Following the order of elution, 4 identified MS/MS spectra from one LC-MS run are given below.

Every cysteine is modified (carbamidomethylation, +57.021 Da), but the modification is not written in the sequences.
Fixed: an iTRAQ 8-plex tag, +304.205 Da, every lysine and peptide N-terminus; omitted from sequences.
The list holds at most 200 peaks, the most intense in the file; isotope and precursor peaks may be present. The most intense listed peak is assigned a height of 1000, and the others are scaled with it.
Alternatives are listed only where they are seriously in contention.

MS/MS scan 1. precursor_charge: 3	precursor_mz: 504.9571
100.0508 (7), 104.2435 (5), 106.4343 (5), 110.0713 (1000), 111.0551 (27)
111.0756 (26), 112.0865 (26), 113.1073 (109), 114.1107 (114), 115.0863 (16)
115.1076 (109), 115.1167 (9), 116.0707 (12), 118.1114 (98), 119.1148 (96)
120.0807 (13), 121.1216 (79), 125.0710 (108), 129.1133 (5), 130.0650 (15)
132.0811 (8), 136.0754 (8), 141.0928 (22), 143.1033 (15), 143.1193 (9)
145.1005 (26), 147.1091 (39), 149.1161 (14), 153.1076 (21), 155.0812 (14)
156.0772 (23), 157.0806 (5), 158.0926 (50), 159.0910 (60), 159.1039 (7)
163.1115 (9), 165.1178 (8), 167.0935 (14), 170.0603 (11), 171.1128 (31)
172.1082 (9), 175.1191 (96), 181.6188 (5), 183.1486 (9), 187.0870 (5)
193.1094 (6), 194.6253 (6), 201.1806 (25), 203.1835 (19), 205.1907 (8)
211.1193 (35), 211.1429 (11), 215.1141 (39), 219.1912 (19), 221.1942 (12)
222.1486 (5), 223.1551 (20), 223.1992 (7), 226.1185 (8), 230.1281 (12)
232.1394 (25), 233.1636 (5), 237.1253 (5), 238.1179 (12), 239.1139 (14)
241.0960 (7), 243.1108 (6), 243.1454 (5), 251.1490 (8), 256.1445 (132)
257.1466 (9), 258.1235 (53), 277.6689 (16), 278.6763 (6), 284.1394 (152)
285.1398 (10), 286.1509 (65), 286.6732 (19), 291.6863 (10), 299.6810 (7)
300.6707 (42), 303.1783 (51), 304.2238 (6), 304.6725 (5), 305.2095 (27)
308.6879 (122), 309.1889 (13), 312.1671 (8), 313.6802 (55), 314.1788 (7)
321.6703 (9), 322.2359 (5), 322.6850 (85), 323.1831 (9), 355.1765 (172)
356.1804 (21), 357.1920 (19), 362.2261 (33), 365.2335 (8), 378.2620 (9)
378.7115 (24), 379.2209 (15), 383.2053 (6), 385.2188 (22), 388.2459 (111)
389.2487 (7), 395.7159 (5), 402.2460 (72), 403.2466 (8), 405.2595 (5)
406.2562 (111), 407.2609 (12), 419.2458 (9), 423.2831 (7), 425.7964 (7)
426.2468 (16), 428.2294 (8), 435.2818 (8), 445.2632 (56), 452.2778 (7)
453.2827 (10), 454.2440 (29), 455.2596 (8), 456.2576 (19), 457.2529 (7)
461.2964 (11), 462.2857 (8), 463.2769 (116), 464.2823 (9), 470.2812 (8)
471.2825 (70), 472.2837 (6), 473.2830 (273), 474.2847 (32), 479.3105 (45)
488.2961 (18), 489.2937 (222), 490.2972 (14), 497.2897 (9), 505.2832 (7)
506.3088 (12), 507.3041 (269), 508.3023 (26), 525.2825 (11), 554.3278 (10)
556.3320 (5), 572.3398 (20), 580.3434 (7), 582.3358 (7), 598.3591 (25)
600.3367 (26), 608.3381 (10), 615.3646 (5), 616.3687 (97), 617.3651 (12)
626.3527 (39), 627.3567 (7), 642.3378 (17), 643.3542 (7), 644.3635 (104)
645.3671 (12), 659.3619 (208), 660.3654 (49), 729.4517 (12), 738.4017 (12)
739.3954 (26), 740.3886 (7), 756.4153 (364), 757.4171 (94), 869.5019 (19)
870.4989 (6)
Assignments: 175.1191 (y1 +R) | 232.1394 (y2 +G) | 303.1783 (y3 +A) | 402.2460 (y4 +V) | 473.2830 (y5 +A) | 659.3619 (y6 +W) | 756.4153 (y7 +P) | 378.7115 (y7²⁺) | 869.5019 (y8 +L) | 406.2562 (b1 +T) | 507.3041 (b2 +T) | 644.3635 (b3 +H) | 322.6850 (b3²⁺) | 158.0926 (y1-NH3) | 215.1141 (y2-NH3) | 286.1509 (y3-NH3) | 385.2188 (y4-NH3) | 456.2576 (y5-NH3) | 642.3378 (y6-NH3) | 321.6703 (y6-NH3²⁺) | 739.3954 (y7-NH3) | 489.2937 (b2-H2O) | 626.3527 (b3-H2O) | 313.6802 (b3-H2O²⁺) | 378.2620 (a1) | 479.3105 (a2) | 616.3687 (a3) | 143.1193 (internal-AV-CO) | 171.1128 (internal-AV) | 183.1486 (internal-LP-CO) | 211.1193 (internal-TH-CO) | 211.1429 (internal-LP) | 223.1551 (internal-HL-CO) | 230.1281 (internal-WA-CO) | 239.1139 (internal-TH) | 251.1490 (internal-HL) | 256.1445 (internal-PW-CO) | 258.1235 (internal-WA) | 284.1394 (internal-PW) | 355.1765 (internal-PWA) | 357.1920 (internal-WAV) | 428.2294 (internal-WAVA) | 454.2440 (internal-PWAV) | 525.2825 (internal-PWAVA) | 110.0713 (immonium H) | 112.0865 (immonium R-NH3) | 129.1133 (immonium R) | 159.0910 (immonium W) | 113.1073 (reporter ion) | 114.1107 (reporter ion) | 115.1076 (reporter ion) | 115.1167 (reporter ion) | 118.1114 (reporter ion) | 119.1148 (reporter ion) | 121.1216 (reporter ion) | 111.0756 (immonium H+i) | 257.1466 (internal-PW-CO+i) | 285.1398 (internal-PW+i) | 314.1788 (b3-H2O²⁺+i) | 356.1804 (internal-PWA+i) | 403.2466 (y4+i) | 407.2609 (b1+i) | 474.2847 (y5+i) | 490.2972 (b2-H2O+i) | 627.3567 (b3-H2O+i) | 645.3671 (b3+i) | 660.3654 (y6+i) | 757.4171 (y7+i) | 870.4989 (y8+i)
Shortlist: {"TTHLPWAVAGR": 0.99}
Modifications: only the fixed ones | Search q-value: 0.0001 | Order not shown by the fragments: none

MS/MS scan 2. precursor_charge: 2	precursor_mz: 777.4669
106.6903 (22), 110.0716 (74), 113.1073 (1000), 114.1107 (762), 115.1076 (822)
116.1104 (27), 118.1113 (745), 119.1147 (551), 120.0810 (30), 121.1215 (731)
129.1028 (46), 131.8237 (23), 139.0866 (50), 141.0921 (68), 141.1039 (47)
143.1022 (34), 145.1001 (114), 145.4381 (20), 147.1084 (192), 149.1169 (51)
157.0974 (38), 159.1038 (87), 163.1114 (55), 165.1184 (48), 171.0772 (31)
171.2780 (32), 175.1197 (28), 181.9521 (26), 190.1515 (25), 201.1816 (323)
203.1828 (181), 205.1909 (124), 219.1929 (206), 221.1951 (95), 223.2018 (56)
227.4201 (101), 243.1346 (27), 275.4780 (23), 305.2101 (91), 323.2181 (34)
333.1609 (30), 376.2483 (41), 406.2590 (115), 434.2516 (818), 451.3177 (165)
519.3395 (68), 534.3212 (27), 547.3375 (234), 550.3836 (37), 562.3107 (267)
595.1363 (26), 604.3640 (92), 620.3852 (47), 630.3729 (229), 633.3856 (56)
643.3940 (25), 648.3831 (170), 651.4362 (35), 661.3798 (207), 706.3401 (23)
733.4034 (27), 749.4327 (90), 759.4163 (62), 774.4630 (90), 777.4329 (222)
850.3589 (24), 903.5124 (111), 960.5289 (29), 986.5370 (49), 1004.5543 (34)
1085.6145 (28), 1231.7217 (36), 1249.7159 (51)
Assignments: 451.3177 (y1 +K) | 550.3836 (y2 +V) | 651.4362 (y3 +T) | 434.2516 (b1 +E) | 562.3107 (b2 +Q) | 661.3798 (b3 +V) | 774.4630 (b4 +L) | 903.5124 (b5 +E) | 1004.5543 (b6 +T) | 986.5370 (b6-H2O) | 1085.6145 (b7-H2O) | 406.2590 (a1) | 534.3212 (a2) | 633.3856 (a3) | 305.2101 (tag ion) | 113.1073 (reporter ion) | 114.1107 (reporter ion) | 115.1076 (reporter ion) | 116.1104 (reporter ion) | 118.1113 (reporter ion) | 119.1147 (reporter ion) | 121.1215 (reporter ion)
Shortlist: {"EQVLETVK": 0.99}
Modifications: only the fixed ones | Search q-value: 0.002 | Order not shown by the fragments: none

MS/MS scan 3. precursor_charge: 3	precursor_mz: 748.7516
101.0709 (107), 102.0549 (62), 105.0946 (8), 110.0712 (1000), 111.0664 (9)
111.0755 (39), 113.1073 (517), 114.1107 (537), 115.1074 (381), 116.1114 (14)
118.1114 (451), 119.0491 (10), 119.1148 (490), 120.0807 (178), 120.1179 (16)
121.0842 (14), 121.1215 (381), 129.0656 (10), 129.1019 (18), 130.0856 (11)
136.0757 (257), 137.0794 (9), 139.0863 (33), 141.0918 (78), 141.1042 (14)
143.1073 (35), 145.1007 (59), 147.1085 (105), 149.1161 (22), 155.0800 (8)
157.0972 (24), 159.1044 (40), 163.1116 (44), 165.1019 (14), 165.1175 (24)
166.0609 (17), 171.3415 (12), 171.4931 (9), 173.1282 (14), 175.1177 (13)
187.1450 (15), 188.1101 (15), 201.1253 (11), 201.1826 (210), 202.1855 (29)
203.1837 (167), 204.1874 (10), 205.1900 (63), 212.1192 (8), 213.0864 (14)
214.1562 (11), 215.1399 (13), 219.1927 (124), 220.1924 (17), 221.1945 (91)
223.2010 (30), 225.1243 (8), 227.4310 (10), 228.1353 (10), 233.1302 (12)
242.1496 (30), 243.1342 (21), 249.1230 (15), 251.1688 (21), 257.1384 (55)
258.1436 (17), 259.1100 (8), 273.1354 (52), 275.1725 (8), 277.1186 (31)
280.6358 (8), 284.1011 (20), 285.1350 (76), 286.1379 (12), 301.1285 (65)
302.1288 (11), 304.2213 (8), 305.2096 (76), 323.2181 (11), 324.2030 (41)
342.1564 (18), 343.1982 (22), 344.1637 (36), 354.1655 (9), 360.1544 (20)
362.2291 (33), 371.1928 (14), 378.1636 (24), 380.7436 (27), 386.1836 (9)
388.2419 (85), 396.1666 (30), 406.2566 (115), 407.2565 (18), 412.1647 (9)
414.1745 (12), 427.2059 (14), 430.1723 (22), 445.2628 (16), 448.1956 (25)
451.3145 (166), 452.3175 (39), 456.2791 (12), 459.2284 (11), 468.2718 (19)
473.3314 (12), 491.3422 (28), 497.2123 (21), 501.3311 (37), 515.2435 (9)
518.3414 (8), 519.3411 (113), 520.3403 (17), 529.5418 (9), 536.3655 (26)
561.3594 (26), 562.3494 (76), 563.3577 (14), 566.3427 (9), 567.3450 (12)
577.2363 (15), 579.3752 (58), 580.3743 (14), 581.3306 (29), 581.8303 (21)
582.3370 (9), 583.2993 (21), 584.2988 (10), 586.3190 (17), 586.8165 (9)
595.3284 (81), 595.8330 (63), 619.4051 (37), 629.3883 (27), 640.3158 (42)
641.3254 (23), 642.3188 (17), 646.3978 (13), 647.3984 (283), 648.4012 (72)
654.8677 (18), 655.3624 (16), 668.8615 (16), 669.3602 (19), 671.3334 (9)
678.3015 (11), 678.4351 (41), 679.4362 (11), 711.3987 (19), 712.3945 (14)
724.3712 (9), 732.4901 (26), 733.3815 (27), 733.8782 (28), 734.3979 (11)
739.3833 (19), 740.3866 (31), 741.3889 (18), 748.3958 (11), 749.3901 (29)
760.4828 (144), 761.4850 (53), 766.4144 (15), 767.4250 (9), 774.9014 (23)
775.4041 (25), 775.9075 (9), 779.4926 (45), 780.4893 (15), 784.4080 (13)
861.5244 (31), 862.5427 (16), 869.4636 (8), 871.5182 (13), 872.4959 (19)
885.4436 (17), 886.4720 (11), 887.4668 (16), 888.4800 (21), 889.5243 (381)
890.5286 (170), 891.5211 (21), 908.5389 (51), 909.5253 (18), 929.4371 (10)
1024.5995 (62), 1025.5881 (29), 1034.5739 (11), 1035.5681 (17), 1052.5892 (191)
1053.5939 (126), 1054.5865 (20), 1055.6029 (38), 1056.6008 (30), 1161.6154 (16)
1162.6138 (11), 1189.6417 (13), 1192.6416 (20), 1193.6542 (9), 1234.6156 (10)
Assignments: 451.3145 (y1 +K) | 579.3752 (y2 +Q) | 678.4351 (y3 +V) | 779.4926 (y4 +T) | 908.5389 (y5 +E) | 1055.6029 (y6 +F) | 1192.6416 (y7 +H) | 406.2566 (b1 +T) | 519.3411 (b2 +L) | 647.3984 (b3 +Q) | 760.4828 (b4 +L) | 889.5243 (b5 +E) | 1052.5892 (b6 +Y) | 1189.6417 (b7 +H) | 595.3284 (b7²⁺) | 668.8615 (b8²⁺ +F) | 733.3815 (b9²⁺ +E) | 561.3594 (y2-H2O) | 562.3494 (y2-NH3) | 669.3602 (y8-H2O²⁺) | 733.8782 (y9-H2O²⁺) | 501.3311 (b2-H2O) | 629.3883 (b3-H2O) | 871.5182 (b5-H2O) | 872.4959 (b5-NH3) | 1034.5739 (b6-H2O) | 1035.5681 (b6-NH3) | 586.3190 (b7-H2O²⁺) | 724.3712 (b9-H2O²⁺) | 774.9014 (b10-H2O²⁺) | 775.4041 (b10-NH3²⁺) | 491.3422 (a2) | 619.4051 (a3) | 732.4901 (a4) | 861.5244 (a5) | 1024.5995 (a6) | 215.1399 (internal-LE-CO) | 225.1243 (internal-LE-H2O) | 228.1353 (internal-VQ) | 242.1496 (internal-LQ) | 243.1342 (internal-LE) | 249.1230 (internal-FE-CO) | 257.1384 (internal-HF-CO) | 273.1354 (internal-YH-CO) | 277.1186 (internal-FE) | 285.1350 (internal-HF) | 301.1285 (internal-YH) | 360.1544 (internal-FET-H2O) | 371.1928 (internal-QLE) | 378.1636 (internal-FET) | 396.1666 (internal-HFE-H2O) | 414.1745 (internal-HFE) | 430.1723 (internal-EYH) | 448.1956 (internal-YHF) | 577.2363 (internal-EYHF) | 101.0709 (immonium Q) | 102.0549 (immonium E) | 110.0712 (immonium H) | 136.0757 (immonium Y) | 305.2096 (tag ion) | 113.1073 (reporter ion) | 114.1107 (reporter ion) | 115.1074 (reporter ion) | 116.1114 (reporter ion) | 118.1114 (reporter ion) | 119.1148 (reporter ion) | 120.1179 (reporter ion) | 121.1215 (reporter ion) | 111.0755 (immonium H+i) | 137.0794 (immonium Y+i) | 258.1436 (internal-HF-CO+i) | 286.1379 (internal-HF+i) | 302.1288 (internal-YH+i) | 407.2565 (b1+i) | 452.3175 (y1+i) | 520.3403 (b2+i) | 563.3577 (y2-NH3+i) | 580.3743 (y2+i) | 586.8165 (b7-H2O²⁺+i) | 595.8330 (b7²⁺+i) | 648.4012 (b3+i) | 679.4362 (y3+i) | 761.4850 (b4+i) | 775.9075 (b10-NH3²⁺+i) | 780.4893 (y4+i) | 890.5286 (b5+i) | 1053.5939 (b6+i) | 1056.6008 (y6+i) | 1193.6542 (y7+i)
Shortlist: {"TLQLEYHFETVQK": 0.99}
Modifications: only the fixed ones | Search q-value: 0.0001 | Order not shown by the fragments: none

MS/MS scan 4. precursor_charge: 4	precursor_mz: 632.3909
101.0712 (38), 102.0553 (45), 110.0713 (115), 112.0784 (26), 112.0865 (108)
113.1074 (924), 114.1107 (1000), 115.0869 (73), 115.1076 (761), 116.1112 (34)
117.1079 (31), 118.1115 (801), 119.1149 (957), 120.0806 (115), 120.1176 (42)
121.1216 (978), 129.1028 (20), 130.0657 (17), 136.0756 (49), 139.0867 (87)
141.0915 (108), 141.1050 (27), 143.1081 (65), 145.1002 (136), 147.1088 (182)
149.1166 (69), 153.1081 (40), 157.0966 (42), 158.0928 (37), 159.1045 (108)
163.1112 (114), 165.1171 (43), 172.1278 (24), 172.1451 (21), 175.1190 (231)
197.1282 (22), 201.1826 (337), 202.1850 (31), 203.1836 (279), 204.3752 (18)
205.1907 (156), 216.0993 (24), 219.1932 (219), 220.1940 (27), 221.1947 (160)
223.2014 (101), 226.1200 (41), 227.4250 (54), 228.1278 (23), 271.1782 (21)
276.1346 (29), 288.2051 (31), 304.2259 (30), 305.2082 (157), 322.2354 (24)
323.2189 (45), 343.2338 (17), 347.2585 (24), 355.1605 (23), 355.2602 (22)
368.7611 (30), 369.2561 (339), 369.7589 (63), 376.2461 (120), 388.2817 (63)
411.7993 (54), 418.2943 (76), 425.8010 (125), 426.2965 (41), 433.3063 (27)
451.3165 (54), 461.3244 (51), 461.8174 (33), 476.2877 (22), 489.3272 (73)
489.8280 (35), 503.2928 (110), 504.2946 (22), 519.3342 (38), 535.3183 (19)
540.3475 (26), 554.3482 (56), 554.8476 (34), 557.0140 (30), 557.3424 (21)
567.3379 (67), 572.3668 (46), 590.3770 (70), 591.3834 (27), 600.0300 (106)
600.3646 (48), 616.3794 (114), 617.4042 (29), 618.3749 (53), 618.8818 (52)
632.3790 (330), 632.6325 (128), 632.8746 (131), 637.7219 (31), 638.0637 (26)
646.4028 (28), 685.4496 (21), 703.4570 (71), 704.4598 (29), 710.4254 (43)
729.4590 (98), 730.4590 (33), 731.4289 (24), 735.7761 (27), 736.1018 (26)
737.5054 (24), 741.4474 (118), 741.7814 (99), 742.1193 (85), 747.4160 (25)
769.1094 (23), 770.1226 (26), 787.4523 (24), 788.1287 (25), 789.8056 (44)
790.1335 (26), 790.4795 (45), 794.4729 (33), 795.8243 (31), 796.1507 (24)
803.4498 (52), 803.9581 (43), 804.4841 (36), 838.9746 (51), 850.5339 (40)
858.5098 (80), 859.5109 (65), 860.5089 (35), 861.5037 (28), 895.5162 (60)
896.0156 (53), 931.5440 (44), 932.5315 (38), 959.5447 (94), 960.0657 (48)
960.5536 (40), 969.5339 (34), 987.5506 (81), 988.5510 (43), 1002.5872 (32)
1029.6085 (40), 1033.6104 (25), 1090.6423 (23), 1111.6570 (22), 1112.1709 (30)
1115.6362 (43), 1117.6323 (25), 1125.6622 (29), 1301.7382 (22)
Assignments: 175.1190 (y1 +R) | 288.2051 (y2 +I) | 503.2928 (y4 +SQ) | 616.3794 (y5 +L) | 729.4590 (y6 +L) | 858.5098 (y7 +E) | 987.5506 (y8 +E) | 710.4254 (y9²⁺ +K) | 803.4498 (y11²⁺ +GE) | 838.9746 (y12²⁺ +A) | 895.5162 (y13²⁺ +L) | 737.5054 (b1 +K) | 369.2561 (b1²⁺) | 425.8010 (b2²⁺ +L) | 461.3244 (b3²⁺ +A) | 554.3482 (b5²⁺ +GE) | 557.0140 (b7³⁺ +KE) | 600.0300 (b8³⁺ +E) | 637.7219 (b9³⁺ +L) | 158.0928 (y1-NH3) | 271.1782 (y2-NH3) | 969.5339 (y8-H2O) | 1111.6570 (b12-NH3²⁺) | 101.0712 (immonium Q) | 102.0553 (immonium E) | 112.0865 (immonium R-NH3) | 113.1074 (reporter ion) | 114.1107 (reporter ion) | 115.1076 (reporter ion) | 116.1112 (reporter ion) | 117.1079 (reporter ion) | 118.1115 (reporter ion) | 119.1149 (reporter ion) | 120.1176 (reporter ion) | 121.1216 (reporter ion) | 369.7589 (b1²⁺+i) | 504.2946 (y4+i) | 554.8476 (b5²⁺+i) | 600.3646 (b8³⁺+i) | 730.4590 (y6+i) | 803.9581 (y11²⁺+i) | 859.5109 (y7+i) | 860.5089 (y7+2i) | 896.0156 (y13²⁺+i) | 988.5510 (y8+i)
Shortlist: {"KLAGEKEELLSQIR": 0.99}
Modifications: only the fixed ones | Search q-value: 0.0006 | Organism: Capra hircus | Order not shown by the fragments: G4-E5, S11-Q12

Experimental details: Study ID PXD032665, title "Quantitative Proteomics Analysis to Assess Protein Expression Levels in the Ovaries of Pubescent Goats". The sample was obtained from Capra hircus. The sample: strain: Anhui white goat; material: ovary; itraq mix: prepubertal and pubertal ovaries. The sample was digested using trypsin. For these measurements the instrument was Q Exactive HF.